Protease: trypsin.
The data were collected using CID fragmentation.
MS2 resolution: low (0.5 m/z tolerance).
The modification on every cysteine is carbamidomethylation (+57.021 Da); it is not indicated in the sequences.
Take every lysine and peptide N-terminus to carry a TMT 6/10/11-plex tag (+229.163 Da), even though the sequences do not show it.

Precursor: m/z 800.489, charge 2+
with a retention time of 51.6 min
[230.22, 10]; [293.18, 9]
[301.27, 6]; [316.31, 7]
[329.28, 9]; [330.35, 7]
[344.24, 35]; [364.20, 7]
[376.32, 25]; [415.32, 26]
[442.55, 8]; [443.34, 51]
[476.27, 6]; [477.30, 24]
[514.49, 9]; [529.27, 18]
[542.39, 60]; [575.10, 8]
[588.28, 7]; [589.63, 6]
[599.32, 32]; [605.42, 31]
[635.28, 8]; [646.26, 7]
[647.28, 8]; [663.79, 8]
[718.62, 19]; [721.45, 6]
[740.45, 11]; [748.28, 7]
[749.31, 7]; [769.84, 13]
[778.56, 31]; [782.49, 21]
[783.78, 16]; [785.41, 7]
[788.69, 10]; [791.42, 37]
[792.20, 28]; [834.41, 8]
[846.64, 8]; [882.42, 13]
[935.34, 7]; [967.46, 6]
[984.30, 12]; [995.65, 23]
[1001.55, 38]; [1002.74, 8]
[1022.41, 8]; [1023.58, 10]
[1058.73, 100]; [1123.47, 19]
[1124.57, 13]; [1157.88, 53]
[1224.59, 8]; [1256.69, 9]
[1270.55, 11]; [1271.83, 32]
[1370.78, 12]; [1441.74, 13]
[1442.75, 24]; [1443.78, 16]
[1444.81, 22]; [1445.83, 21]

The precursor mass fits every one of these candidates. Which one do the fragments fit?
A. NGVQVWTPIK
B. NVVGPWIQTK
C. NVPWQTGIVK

Option B, NVVGPWIQTK. The b and y ion matches total 4 for A, 16 for B and 7 for C.

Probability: 90%
Identified fragments: 376.32 [y1], 477.30 [y2], 605.42 [y3], 718.62 [y4], 1001.55 [y6], 1058.73 [y7], 1157.88 [y8], 1256.69 [y9], 344.24 [b1], 443.34 [b2], 542.39 [b3], 599.32 [b4], 882.42 [b6], 995.65 [b7], 1123.47 [b8], 1224.59 [b9], 588.28 [y3-NH3], 316.31 [a1], 415.32 [a2], 514.49 [a3], 791.42 [parent-H2O++], 1002.74 [y6 13C], 1124.57 [b8 13C]